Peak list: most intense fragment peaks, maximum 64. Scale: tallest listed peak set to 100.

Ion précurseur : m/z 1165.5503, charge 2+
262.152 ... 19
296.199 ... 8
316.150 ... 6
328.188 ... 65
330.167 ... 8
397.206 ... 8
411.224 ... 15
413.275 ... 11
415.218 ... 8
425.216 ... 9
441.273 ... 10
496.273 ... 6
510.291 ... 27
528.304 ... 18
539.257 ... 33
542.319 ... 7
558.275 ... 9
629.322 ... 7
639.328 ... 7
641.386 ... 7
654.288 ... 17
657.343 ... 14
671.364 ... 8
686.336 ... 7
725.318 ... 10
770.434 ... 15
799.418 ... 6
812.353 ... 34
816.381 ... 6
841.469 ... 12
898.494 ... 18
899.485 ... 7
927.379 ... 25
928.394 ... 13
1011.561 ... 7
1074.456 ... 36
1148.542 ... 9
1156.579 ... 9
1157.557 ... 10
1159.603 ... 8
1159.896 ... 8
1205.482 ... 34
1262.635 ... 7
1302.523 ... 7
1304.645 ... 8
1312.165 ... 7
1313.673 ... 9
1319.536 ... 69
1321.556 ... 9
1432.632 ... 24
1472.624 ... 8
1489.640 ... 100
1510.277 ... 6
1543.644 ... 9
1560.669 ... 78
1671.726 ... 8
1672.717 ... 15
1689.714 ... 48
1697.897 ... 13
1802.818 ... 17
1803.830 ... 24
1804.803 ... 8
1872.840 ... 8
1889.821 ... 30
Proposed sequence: LVDISLEAGLNMFDSADNYSR
Match probability: 99%
Precursor mass error: -1.5 ppm | Explained intensity: 79% | Cleavages seen: 17 of 20 | Species: Myxococcus xanthus | Order taken from the database: L1-D3, S20-R21
Peak labels: 262.152 (y2), 425.216 (y3), 539.257 (y4), 654.288 (y5), 725.318 (y6), 812.353 (y7), 927.379 (y8), 1074.456 (y9), 1205.482 (y10), 1319.536 (y11), 1432.632 (y12), 1489.640 (y13), 1560.669 (y14), 1689.714 (y15), 1802.818 (y16), 1889.821 (y17), 328.188 (b3), 441.273 (b4), 528.304 (b5), 641.386 (b6), 770.434 (b7), 841.469 (b8), 898.494 (b9), 1011.561 (b10), 1302.523 (y11-NH3), 1472.624 (y13-NH3), 1543.644 (y14-NH3), 1671.726 (y15-H2O), 1672.717 (y15-NH3), 1872.840 (y17-NH3), 510.291 (b5-H2O), 413.275 (a4), 316.150 (internal DIS), 330.167 (internal SLE), 415.218 (internal VDIS), 1803.830 (y16 M+1)

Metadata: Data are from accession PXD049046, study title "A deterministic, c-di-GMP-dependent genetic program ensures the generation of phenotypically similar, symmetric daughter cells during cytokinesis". The sample originates from Myxococcus xanthus. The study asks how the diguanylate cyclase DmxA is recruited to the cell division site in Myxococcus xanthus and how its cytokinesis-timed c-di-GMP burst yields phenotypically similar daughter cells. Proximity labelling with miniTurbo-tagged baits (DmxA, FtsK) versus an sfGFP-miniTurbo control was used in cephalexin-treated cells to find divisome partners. Sample conditions: material: cells; treatment: biotin 100 µM and cephalexin 35 µg/ml; time: 4 h; medium: 1% CTT liquid medium; extract: streptavidin enrichment of biotinylated proteins, on-bead tryptic digest. The peptides come from proteins digested with trypsin. Fragment spectra were generated by HCD and measured on Orbitrap Exploris 480.